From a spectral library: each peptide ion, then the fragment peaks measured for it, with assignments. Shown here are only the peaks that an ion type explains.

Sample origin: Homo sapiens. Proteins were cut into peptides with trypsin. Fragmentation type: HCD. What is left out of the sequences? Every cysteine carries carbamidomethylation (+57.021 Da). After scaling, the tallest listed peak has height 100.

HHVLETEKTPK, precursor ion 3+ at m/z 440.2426
110.071, 100 [immonium H]
129.102, 59 [y1-H2O+]
130.087, 16 [y1-NH3+]
138.066, 7 [b2++]
147.113, 28 [y1+]
209.139, 22 [int(HV-CO)]
226.155, 23 [y2-H2O+]
237.134, 26 [int(HV)]
244.142, 16 [b4++]
244.165, 54 [y2+]
275.125, 82 [b2+]
308.664, 26 [b5++]
345.213, 23 [y3+]
350.180, 7 [b6-H2O++]
352.202, 38 [y6++]
356.182, 48 [b3-H2O+]
359.190, 22 [b6++]
374.193, 89 [b3+]
394.555, 30 [y10+++]
407.717, 13 [y7-H2O++]
434.239, 66 [parent-H2O+++]
455.300, 8 [y4-H2O+]
460.239, 17 [int(TEKT)]
487.277, 35 [b4+]
522.801, 25 [y9++]
529.274, 13 [b9-H2O++]
538.280, 17 [b9++]
577.800, 6 [b10-H2O++]
582.325, 8 [y10-H2O++]
584.339, 6 [y5-H2O+]
586.804, 6 [b10++]
591.328, 35 [y10++]
602.348, 19 [y5+]
616.318, 41 [b5+]
685.393, 7 [y6-H2O+]
699.359, 9 [b6-H2O+]
703.398, 56 [y6+]
717.370, 6 [b6+]
814.427, 17 [y7-H2O+]
832.436, 31 [y7+]
945.529, 14 [y8+]
Est. probability: 0.99

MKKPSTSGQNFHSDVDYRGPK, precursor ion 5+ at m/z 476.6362
257.197, 2 [int(KK)]
260.142, 2 [b2+]
301.187, 2 [y3+]
310.679, 100 [y5++]
368.193, 2 [y6++]
377.193, 5 [int(YRG)]
417.727, 8 [y7++]
473.244, 2 [b9++]
474.246, 5 [int(YRGP)]
518.756, 11 [y9++]
530.267, 5 [b10++]
569.600, 5 [y15+++]
587.283, 13 [y10++]
620.351, 7 [y5+]
660.820, 2 [y11++]
663.812, 2 [b12-NH3++]
664.643, 12 [y18+++]
707.343, 2 [y19+++]
717.839, 6 [y12++]
773.358, 5 [b14++]
810.384, 2 [y14++]
810.883, 2 [y14++ isotope]
904.420, 2 [y16++]
939.432, 2 [y17-NH3++]
947.936, 2 [y17++]
1036.504, 2 [y9+]
Est. probability: 0.99

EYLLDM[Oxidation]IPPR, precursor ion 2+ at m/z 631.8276
136.076, 11 [immonium Y]
158.093, 2 [y1-NH3+]
175.119, 27 [y1+]
199.181, 6 [int(LL-CO)]
227.176, 3 [int(LL)]
255.146, 2 [y2-NH3+]
263.070, 8 [int(DM[Oxidation])]
265.119, 47 [a2+]
272.172, 10 [y2+]
275.103, 12 [b2-H2O+]
283.177, 2 [y5-CH4SO++]
293.114, 26 [b2+]
315.174, 1 [y5++]
342.204, 6 [int(LLD)]
351.214, 11 [y3-H2O+]
352.198, 8 [y3-NH3+]
369.225, 100 [y3+]
376.154, 13 [int(LDM[Oxidation])]
388.187, 17 [b3-H2O+]
406.199, 5 [b3+]
482.310, 15 [y4+]
489.239, 5 [int(LLDM[Oxidation])]
501.271, 3 [b4-H2O+]
565.347, 15 [y5-CH4SO+]
616.299, 8 [b5-H2O+]
629.344, 15 [y5+]
680.374, 37 [y6-CH4SO+]
744.372, 34 [y6+]
763.335, 3 [b6-H2O+]
793.458, 20 [y7-CH4SO+]
857.457, 20 [y7+]
906.542, 12 [y8-CH4SO+]
970.541, 13 [y8+]
Est. probability: 0.99

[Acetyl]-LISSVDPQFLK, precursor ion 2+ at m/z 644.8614
120.081, 21 [immonium F]
128.107, 79 [a1+]
129.102, 28 [y1-H2O+]
130.087, 13 [y1-NH3+]
147.113, 22 [y1+]
173.128, 5 [int(IS-CO)]
201.123, 12 [int(IS)]
226.117, 6 [int(PQ)]
241.191, 82 [a2+]
260.197, 7 [y2+]
269.185, 17 [b2+]
356.218, 6 [b3+]
389.169, 3 [int(SSVD)]
407.265, 7 [y3+]
632.376, 52 [y5+]
747.400, 16 [y6+]
846.477, 6 [y7+]
1020.534, 100 [y9+]
1133.609, 13 [y10+]
Est. probability: 0.99

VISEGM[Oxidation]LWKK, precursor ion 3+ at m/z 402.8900
129.103, 100 [y1-H2O+]
130.087, 40 [y1-NH3+]
147.113, 43 [y1+]
159.092, 12 [immonium W]
185.165, 83 [a2+]
213.160, 10 [b2+]
257.198, 4 [y2-H2O+]
274.104, 9 [int(SEG)]
275.208, 8 [y2+]
318.148, 4 [int(GM[Oxidation]L)]
461.287, 7 [y3+]
574.372, 8 [y4+]
714.430, 19 [y6-CH4SO+]
778.430, 17 [y6+]
Est. probability: 0.99